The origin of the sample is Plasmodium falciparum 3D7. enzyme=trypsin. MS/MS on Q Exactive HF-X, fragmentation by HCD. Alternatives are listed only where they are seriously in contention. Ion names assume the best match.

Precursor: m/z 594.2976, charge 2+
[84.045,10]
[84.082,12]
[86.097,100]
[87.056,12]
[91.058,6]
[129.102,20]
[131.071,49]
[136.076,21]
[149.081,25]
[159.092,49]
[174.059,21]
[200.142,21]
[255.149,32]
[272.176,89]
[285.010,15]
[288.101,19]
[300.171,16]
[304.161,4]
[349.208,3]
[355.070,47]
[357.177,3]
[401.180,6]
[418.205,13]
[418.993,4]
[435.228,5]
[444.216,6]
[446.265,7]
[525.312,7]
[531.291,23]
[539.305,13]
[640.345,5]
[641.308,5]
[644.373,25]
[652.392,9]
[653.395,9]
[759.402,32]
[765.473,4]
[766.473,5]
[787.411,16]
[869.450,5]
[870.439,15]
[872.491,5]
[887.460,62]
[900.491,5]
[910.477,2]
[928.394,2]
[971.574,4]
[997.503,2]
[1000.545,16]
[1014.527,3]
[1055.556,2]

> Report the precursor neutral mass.
Subtract 1.00728 from the m/z and multiply the result by 2: 1186.581 Da.

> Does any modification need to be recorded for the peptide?
Affirmative: acetylation on the N-terminus.

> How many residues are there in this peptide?
Peptide length = 9 residues.

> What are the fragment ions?
84.045 [immonium Q-NH3], 84.082 [immonium K-NH3], 86.097 [immonium L/I], 87.056 [immonium N], 129.102 [y1-H2O], 174.059 [b1], 288.101 [b2], 401.180 [b3], 525.312 [y4], 640.345 [y5], 787.411 [y6], 900.491 [y7], 928.394 [b7], 997.503 [y8-NH3], 1014.527 [y8]

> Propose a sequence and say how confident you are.
1. [Acetyl]-MNIFDHQIK	0.99

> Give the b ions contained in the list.
b1, b2, b3 and b7.

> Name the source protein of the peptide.
Adenylosuccinate synthetase (Adss, Q8IDF6), residues 1 to 9.

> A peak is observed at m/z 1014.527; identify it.
The m/z 1014.527 peak is y8, meaning the last 8 residues (NIFDHQIK), charge 1+.